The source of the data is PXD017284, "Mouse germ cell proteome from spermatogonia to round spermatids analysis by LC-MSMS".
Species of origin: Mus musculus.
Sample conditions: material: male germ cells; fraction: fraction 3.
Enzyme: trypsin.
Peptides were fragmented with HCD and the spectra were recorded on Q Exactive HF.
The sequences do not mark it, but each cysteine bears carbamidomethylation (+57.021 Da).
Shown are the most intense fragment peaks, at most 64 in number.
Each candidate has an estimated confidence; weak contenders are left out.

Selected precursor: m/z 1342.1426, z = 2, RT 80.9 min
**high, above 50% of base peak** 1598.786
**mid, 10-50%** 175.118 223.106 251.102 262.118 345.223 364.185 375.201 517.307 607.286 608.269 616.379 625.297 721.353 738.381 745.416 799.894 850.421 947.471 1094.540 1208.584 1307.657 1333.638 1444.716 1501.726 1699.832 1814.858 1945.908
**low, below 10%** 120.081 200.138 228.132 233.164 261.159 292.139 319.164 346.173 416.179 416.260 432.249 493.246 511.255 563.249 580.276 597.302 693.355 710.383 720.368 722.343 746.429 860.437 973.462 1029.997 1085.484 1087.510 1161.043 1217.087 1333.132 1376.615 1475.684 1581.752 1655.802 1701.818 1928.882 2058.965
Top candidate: SYLFNIMDTPGHVNFSDEVTAGLR
Chance of being right: 99%
Calculated mass: 2682.2748 Da
Mass error: -1.5 ppm
Backbone bonds with an ion: 21 of 23
Protein match: 116 kDa U5 small nuclear ribonucleoprotein component (Eftud2, O08810)
Protein positions: 196-219
Organism: Mus musculus
Precursor neutral mass: 2682.271 Da
Stretches of unproven order: S1-Y2, G22-L23
Peaks accounted for: 175.118: y1, 345.223: y3, 416.260: y4, 517.307: y5, 616.379: y6, 745.416: y7, 860.437: y8, 947.471: y9, 1094.540: y10, 1208.584: y11, 1307.657: y12, 1444.716: y13, 1501.726: y14, 1598.786: y15, 799.894: y15^2, 1699.832: y16, 850.421: y16^2, 1814.858: y17, 1945.908: y18, 973.462: y18^2, 2058.965: y19, 1029.997: y19^2, 1217.087: y22^2, 251.102: b2, 364.185: b3, 511.255: b4, 625.297: b5, 738.381: b6, 1085.484: b9, 1376.615: b12, 1475.684: b13, 1581.752: y15-NH3, 1928.882: y18-NH3, 346.173: b3-H2O, 493.246: b4-H2O, 607.286: b5-H2O, 608.269: b5-NH3, 720.368: b6-H2O, 721.353: b6-NH3, 1161.043: b21-H2O^2, 223.106: a2, 597.302: a5, 710.383: a6, 1333.132: prec-H2O^2, 1333.638: prec-NH3^2, 200.138: int. NI-CO, 228.132: int. NI, 233.164: int. LF-CO, 261.159: int. LF, 262.118: int. FN, 292.139: int. PGH, 375.201: int. LFN, 120.081: Imm-F